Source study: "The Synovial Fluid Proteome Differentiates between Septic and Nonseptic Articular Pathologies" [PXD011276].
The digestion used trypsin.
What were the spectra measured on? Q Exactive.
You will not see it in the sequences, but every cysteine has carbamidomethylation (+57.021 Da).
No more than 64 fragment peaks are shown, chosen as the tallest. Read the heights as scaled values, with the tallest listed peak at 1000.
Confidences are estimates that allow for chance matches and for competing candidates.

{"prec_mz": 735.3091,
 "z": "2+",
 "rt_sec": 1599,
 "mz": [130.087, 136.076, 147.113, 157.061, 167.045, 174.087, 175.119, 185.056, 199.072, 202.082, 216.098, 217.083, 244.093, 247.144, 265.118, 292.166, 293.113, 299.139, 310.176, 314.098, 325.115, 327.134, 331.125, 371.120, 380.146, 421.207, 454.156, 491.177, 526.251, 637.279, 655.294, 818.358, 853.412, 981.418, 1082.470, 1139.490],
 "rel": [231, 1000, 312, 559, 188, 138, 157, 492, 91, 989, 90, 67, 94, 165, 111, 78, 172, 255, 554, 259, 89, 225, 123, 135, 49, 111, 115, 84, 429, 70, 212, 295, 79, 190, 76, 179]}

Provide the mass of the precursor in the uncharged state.
1468.604 Da, which is the difference m/z − 1.00728 multiplied by 2.

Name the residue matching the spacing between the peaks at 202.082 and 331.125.
The gap amounts to 129.043; the matching residue is glutamate (E) at residue mass 129.043.

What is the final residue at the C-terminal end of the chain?
K, that is, lysine.

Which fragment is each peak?
- y1 +K, 147.11
- y2 +Y, 310.18
- y4 +SQ[Deamidated], 526.25
- y5 +E, 655.29
- y6 +Y, 818.36
- y7 +Y, 981.42
- y8 +T, 1082.47
- y9 +G, 1139.49
- b2 +SN, 202.08
- b3 +E, 331.13
- y1-NH3, 130.09
- y2-H2O, 292.17
- y3-H2O, 421.21
- y5-H2O, 637.28
- b2-NH3, 185.06
- b3-NH3, 314.10
- b4-NH3, 371.12
- a2, 174.09
- int(ES-H2O), 199.07
- int(NE-CO), 216.10
- int(ES), 217.08
- int(NE), 244.09
- int(TY), 265.12
- int(YE), 293.11
- int(YY-CO), 299.14
- int(YY), 327.13
- int(YES), 380.15
- imm(Y), 136.08

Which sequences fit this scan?
  SNEGTYYESQ[Deamidated]YK	98%

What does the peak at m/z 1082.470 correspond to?
m/z 1082.470, ion y8, the last 8 residues (TYYESQYK), charge 1+.

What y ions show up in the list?
y1, y2, y4, y5, y6, y7, y8 and y9.

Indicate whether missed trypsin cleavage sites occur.
Missed cleavages: none.

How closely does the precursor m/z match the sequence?
From the calculated m/z, 735.3070, an error of +2.9 ppm follows.